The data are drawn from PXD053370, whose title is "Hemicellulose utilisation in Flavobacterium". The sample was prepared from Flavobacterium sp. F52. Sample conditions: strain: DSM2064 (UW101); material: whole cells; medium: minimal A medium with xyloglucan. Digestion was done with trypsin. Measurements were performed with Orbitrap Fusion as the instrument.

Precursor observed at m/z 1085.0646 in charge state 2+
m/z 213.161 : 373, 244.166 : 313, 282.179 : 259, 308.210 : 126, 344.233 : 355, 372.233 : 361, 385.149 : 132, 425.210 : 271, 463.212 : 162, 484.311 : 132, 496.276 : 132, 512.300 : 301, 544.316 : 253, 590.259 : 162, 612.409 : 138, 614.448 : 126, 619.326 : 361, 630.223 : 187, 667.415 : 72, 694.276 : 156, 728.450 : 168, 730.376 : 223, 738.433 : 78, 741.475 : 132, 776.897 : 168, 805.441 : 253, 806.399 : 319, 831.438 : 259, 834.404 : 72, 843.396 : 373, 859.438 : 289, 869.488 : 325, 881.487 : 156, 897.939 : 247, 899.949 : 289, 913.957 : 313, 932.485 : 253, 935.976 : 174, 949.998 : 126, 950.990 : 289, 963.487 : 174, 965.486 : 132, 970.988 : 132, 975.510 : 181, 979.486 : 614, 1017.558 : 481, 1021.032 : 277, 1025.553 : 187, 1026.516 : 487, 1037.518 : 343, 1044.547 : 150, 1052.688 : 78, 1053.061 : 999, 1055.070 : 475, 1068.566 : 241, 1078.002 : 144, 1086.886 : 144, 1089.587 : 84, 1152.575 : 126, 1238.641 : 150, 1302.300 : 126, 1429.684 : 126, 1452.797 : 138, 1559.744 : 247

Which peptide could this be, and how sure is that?
VISALKEEFGYTNVM[Oxidation]QVPK 99%

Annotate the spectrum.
{"parent-CH4SO(2+)": 1053.061, "y18-H2O(2+)": 1026.516, "b9": 1017.558, "b2": 213.161, "b11(2+)": 619.326, "y2": 244.166, "b16(2+)": 913.957, "y15(2+)": 899.949, "b3-H2O": 282.179, "y7": 831.438, "y8": 932.485, "b17(2+)": 963.487, "b6": 612.409, "b5": 484.311, "y10": 1152.575, "y14-H2O(2+)": 834.404}